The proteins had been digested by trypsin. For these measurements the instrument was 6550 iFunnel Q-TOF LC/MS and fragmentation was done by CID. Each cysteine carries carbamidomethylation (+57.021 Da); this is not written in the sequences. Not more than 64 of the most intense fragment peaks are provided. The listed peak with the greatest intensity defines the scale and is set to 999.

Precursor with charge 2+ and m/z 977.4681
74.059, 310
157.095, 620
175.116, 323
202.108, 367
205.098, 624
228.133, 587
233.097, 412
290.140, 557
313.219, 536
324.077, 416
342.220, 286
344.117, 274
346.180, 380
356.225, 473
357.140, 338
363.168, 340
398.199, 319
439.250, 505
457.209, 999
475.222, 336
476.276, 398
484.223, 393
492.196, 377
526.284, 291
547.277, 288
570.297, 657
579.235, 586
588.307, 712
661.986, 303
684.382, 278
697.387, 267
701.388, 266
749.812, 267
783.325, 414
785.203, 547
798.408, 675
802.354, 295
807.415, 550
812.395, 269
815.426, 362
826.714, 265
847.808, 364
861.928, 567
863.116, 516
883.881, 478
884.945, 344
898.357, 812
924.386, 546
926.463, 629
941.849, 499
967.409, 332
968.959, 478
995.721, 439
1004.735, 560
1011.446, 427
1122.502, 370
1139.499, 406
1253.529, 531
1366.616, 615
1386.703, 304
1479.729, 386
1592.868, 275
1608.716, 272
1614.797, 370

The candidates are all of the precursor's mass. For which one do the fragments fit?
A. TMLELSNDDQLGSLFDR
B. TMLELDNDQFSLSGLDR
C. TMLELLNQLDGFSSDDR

C: TMLELLNQLDGFSSDDR. Compare the matched b and y ions: 7 for A, 8 for B and 16 for C.

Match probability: 99%
Peak assignments: [(74.059, "a_1+"), (175.116, "y_1+"), (205.098, "a_2+"), (228.133, "internal LN"), (233.097, "b_2+"), (346.180, "b_3+"), (457.209, "b_4-H2O+"), (475.222, "b_4+"), (492.196, "y_4+"), (570.297, "b_5-H2O+"), (579.235, "y_5+"), (588.307, "b_5+"), (701.388, "b_6+"), (783.325, "y_7+"), (798.408, "b_7-NH3+"), (815.426, "b_7+"), (898.357, "y_8+"), (926.463, "b_8-NH3+"), (968.959, "precursor-NH3++"), (1011.446, "y_9+"), (1139.499, "y_10+"), (1253.529, "y_11+"), (1366.616, "y_12+"), (1479.729, "y_13+")]